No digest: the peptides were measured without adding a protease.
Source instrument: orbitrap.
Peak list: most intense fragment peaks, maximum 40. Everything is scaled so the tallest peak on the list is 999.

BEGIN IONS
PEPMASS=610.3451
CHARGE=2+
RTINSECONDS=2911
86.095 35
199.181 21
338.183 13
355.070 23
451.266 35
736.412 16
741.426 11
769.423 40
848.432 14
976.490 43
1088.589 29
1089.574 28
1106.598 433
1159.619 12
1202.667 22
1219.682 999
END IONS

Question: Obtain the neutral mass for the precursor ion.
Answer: Applying (m/z − 1.00728) × 2 yields 1218.676 Da.

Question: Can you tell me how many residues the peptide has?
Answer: Residue count: 9.

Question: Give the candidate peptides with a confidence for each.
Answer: ILQEREYRL (very high, 99%)

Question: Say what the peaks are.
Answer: y(3) 451.266, y(5) 736.412, y(8) 1106.598, b(6) 769.423, b(8) 1088.589, y(6)-NH3 848.432, y(7)-NH3 976.490, y(8)-NH3 1089.574, a(2) 199.181, a(6) 741.426, parent 1219.682, L/I immonium 86.095

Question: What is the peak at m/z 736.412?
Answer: The annotation at m/z 736.412 is y(5), which stands for the last 5 residues (REYRL), charge 1+.